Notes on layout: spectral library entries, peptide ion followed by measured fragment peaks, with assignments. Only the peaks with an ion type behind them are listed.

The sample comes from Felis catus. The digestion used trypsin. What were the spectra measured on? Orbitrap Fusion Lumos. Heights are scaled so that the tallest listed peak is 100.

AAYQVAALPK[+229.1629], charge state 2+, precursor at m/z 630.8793
101.071 3 immonium Q
136.075 20 immonium Y
171.112 3 internal VA
230.170 21 tag ion
242.149 3 internal VAA
292.129 20 internal YQ
306.144 4 b3
363.166 4 internal AYQ
376.275 17 y1
434.204 6 b4
473.328 100 y2
586.411 14 y3
604.309 4 b6
657.449 13 y4
728.486 29 y5
827.553 9 y6
Confidence: 99%

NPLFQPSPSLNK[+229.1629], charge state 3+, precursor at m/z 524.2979
120.080 7 immonium F
157.097 16 internal PS-CO
167.081 10 internal PS-H2O
183.149 8 internal PL-CO
185.091 17 internal PS
211.143 5 internal PL
212.102 13 b2
230.170 32 tag ion
276.134 10 internal FQ
307.176 8 b3-H2O
308.161 11 b3-NH3
325.187 33 b3
376.275 40 y1
394.247 17 y5++
455.229 14 b4-NH3
472.255 21 b4
473.292 13 y2-NH3
486.271 12 internal PLFQ
490.318 100 y2
583.287 25 b5-NH3
600.314 40 b5
603.403 39 y3
672.423 5 y4-H2O
690.434 39 y4
769.478 7 y5-H2O
770.460 6 y5-NH3
784.399 7 b7
787.487 59 y5
Confidence: 99%

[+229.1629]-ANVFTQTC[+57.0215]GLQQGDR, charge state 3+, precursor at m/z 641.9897
101.071 8 immonium Q
120.080 68 immonium F
158.092 11 y1-NH3
175.118 66 y1
212.102 12 internal TQ-H2O
230.113 12 internal TQ
230.169 45 tag ion
347.166 9 y3
415.249 49 b2
475.224 17 y4
486.323 22 a3
514.317 100 b3
586.258 14 y5-NH3
603.283 22 y5
661.384 51 b4
744.421 14 b5-H2O
773.387 52 y7
890.486 22 b6
916.383 9 y8-NH3
933.414 52 y8
1034.462 50 y9
1162.523 15 y10
Confidence: 99%